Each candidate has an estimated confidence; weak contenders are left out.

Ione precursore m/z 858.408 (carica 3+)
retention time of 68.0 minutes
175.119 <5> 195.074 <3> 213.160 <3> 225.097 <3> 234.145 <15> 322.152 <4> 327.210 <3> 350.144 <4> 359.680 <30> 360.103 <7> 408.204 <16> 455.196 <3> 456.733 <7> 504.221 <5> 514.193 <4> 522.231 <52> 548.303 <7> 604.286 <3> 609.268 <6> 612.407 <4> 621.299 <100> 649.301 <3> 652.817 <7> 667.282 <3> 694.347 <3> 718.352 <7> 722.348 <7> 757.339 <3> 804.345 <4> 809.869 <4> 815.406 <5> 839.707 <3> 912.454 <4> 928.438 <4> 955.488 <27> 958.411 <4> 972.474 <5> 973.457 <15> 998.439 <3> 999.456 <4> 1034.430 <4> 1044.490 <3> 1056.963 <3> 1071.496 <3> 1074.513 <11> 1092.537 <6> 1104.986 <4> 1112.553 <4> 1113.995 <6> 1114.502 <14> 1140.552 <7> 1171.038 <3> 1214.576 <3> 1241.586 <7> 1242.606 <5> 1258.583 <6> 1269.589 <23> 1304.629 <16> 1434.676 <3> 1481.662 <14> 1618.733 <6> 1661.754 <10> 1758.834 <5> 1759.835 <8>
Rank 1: RSYDVPPPPMEPDHPFYSNISK, almost certain
Matched intensity: 75%; Cleavages seen: 13 of 21; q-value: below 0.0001; Measured neutral mass: 2572.202 Da; Residues the ladder does not order: R1-D4, P9-M10, P15-Y17, S18-N19, S21-K22
What each peak is: y2 at 234.15; internal PDH at 350.14; b6(2+) at 359.68; b7(2+) at 408.20; internal PPME at 455.20; b8(2+) at 456.73; b4-18 at 504.22; b4 at 522.23; y5 at 548.30; y10(2+) at 604.29; internal PFYSN at 609.27; b5 at 621.30; internal PPPPME at 649.30; y11(2+) at 652.82; y6-17 at 694.35; b6 at 718.35; internal PFYSNI at 722.35; b14(2+) at 809.87; b7 at 815.41; b8 at 912.45; y16(2+) at 928.44; y8 at 955.49; y9 at 1092.54; b19-18(2+) at 1104.99; a10 at 1112.55; b19(2+) at 1114.00; b19(2+) isotope at 1114.50; b10 at 1140.55; b11 at 1269.59; y11 at 1304.63; b13 at 1481.66; b14 at 1618.73; y14 at 1661.75

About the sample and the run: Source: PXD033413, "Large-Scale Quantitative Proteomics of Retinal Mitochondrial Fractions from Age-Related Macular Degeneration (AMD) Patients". The sample is from Homo sapiens. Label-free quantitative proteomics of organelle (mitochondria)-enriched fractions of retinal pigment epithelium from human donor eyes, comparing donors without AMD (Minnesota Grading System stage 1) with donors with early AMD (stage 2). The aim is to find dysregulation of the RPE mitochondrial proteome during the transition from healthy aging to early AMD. The sample: material: retinal pigment epithelium, organelle-enriched fraction; clinical group: no AMD (Minnesota Grading System stage 1). Digest: trypsin. The instrument in this experiment was Orbitrap Fusion Lumos.